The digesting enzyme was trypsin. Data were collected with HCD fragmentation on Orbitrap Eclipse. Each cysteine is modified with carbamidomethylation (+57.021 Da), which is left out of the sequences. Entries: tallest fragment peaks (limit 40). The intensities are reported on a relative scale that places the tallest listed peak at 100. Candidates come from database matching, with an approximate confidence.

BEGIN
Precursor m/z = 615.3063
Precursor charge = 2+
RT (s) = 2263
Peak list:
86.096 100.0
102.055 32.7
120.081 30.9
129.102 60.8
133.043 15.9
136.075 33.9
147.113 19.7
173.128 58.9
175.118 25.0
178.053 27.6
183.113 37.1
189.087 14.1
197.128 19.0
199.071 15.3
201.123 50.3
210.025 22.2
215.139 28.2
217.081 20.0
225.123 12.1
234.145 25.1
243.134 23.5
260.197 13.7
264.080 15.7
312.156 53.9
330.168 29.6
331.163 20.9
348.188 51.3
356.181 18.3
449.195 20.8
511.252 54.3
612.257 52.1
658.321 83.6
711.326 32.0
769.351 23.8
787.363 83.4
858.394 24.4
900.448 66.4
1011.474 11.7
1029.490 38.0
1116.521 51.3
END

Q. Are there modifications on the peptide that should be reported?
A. No, nothing to report.

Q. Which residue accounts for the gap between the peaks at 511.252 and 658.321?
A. The residue mass of phenylalanine (F) is 147.068, which matches the gap of 147.069.

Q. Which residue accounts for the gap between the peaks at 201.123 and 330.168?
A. With a residue mass of 129.043, glutamate (E) matches the gap of 129.045.

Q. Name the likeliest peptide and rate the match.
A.
#1 LSELEFYNSK (0.99)

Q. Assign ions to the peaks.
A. y1 = 147.113, y2 = 234.145, y3 = 348.188, y4 = 511.252, y5 = 658.321, y6 = 787.363, y7 = 900.448, y8 = 1029.490, y9 = 1116.521, b2 = 201.123, b3 = 330.168, y1-18 = 129.102, y3-17 = 331.163, y6-18 = 769.351, y8-18 = 1011.474, b2-18 = 183.113, b3-18 = 312.156, a2 = 173.128, int SE-28 = 189.087, int SE-18 = 199.071, int EL-28 = 215.139, int SE = 217.081, int EL-18 = 225.123, int EL = 243.134, immonium L/I = 86.096, immonium E = 102.055, immonium F = 120.081, immonium Y = 136.075